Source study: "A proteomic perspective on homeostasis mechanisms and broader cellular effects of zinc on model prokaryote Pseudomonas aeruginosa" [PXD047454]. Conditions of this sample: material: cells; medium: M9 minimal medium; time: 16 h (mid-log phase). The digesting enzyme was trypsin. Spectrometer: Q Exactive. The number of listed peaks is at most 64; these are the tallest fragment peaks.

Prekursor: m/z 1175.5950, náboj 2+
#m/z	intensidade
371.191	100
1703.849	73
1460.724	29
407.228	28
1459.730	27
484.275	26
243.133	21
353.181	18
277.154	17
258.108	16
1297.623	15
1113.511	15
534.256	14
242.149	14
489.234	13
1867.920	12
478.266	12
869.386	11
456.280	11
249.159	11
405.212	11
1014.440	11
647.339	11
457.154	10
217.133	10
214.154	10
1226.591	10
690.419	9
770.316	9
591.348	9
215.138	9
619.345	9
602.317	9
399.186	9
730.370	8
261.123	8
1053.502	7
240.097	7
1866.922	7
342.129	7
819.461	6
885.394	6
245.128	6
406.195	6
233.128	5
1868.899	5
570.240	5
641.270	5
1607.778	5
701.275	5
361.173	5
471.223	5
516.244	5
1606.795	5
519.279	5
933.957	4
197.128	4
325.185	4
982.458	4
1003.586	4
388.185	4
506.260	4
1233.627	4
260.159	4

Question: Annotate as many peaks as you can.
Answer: internal-QL-CO 214.154, a2 215.138, internal-PF-CO 217.133, internal-YP-CO 233.128, internal-EQ-H2O 240.097, internal-QL 242.149, b2 243.133, internal-PF 245.128, internal-LY-CO 249.159, internal-EQ 258.108, internal-YP 261.123, internal-LY 277.154, internal-PED 342.129, b3-H2O 353.181, b3 371.191, internal-QLY 405.212, y3 407.228, a4 456.280, internal-PEDD 457.154, internal-PFPE 471.223, y4 478.266, b4 484.275, internal-EQLY 534.256, internal-PEDDL 570.240, y5 591.348, a5 619.345, b5 647.339, y6 690.419, internal-PFPEDD 701.275, y13++ 730.370, y7 819.461, y16++ 933.957, y9 1003.586, y11 1233.627, y13 1459.730, y13 M+1 1460.724, y14 1606.795, y15 1703.849, y16 1866.922, y16 M+1 1867.920

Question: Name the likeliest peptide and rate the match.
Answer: IEQLYPFPEDDLAEVLAPYK 99%

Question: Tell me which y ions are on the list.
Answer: y3, y4, y5, y6, y7, y9, y11, y13, y14, y15 and y16.

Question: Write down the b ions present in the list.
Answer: b2, b3, b4 and b5.

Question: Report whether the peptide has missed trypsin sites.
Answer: No.

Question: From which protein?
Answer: 2-oxoglutarate dehydrogenase E1 component (sucA, Q9I3D3), residues 853 to 872.